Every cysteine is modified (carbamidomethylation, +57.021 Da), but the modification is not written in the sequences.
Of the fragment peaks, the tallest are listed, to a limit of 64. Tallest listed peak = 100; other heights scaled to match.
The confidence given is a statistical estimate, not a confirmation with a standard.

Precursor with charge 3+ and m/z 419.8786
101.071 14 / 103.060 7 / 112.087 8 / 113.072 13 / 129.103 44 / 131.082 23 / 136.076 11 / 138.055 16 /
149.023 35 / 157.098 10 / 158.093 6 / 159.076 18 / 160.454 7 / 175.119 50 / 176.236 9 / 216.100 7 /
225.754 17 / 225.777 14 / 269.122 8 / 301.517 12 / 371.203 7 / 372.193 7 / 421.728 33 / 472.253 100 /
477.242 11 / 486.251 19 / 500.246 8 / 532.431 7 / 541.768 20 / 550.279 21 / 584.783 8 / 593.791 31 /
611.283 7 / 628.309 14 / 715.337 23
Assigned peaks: 472.253 (y4) | 175.119 (y1) | 421.728 (y7^2+) | 593.791 (y10^2+) | 131.082 (a2) | 550.279 (y9^2+) | 541.768 (y9-NH3^2+) | 486.251 (y8^2+) | 159.076 (b2) | 101.071 (Imm-Q) | 477.242 (y8-H2O^2+) | 584.783 (y10-H2O^2+) | 500.246 (internal EVRD) | 269.122 (b3-H2O) | 112.087 (Imm-R-NH3) | 216.100 (internal SQ) | 371.203 (internal VRD) | 372.193 (y6^2+) | 158.093 (y1-NH3)
Putative peptide: ASQEVRDPAER, probability 0.99
Chemical formula: C50H84N18O20 | Share of listed intensity explained: 62% | Measured neutral mass: 1256.614 Da | Stretches of unproven order: R6-D7, P8-E10

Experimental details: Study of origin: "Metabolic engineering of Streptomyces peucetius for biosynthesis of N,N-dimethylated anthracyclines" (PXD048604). Source species: Streptomyces peucetius subsp. caesius. The protease here was trypsin. Recorded with HCD fragmentation (instrument: Q Exactive HF).